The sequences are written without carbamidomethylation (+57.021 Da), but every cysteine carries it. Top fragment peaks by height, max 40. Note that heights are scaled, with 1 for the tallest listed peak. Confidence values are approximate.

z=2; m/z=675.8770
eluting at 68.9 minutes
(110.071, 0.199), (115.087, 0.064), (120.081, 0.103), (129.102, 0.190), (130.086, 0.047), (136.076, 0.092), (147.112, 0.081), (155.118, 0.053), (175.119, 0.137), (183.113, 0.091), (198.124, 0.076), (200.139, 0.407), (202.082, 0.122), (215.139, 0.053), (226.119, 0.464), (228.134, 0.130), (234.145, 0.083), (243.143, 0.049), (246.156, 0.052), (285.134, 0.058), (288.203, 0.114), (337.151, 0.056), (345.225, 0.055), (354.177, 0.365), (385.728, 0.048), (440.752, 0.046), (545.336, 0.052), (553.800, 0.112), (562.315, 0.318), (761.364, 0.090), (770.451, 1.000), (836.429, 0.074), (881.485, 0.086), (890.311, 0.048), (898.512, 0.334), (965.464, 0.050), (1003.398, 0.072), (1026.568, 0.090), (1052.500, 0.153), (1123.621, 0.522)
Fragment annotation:
| m/z | ion |
|---|---|
| 175.119 | y1 |
| 198.124 | int. PQ-CO |
| 200.139 | a2 |
| 226.119 | int. PQ |
| 228.134 | b2 |
| 246.156 | y2 |
| 345.225 | y3 |
| 354.177 | int. PQQ |
| 385.728 | y7++ |
| 440.752 | y8-H2O++ |
| 545.336 | y5 |
| 553.800 | y10-NH3++ |
| 562.315 | y10++ |
| 770.451 | y7 |
| 881.485 | y8-NH3 |
| 898.512 | y8 |
| 1026.568 | y9 |
| 1123.621 | y10 |
Best match: NLPQQPQSLVAR, probability 99%
Mass error: -1.6 ppm; Explained intensity: 69%; Backbone bonds with an ion: 8 of 11; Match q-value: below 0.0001; Measured neutral mass: 1349.739 Da; Order taken from the database: N1-L2, P6-Q7, S8-L9

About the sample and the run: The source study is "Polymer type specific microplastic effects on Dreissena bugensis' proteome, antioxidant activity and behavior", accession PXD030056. Sampled organism(s): Dreissena rostriformis bugensis. Recorded for this sample: material: digestive gland. Protease used: trypsin. Spectrometer: Q Exactive HF-X.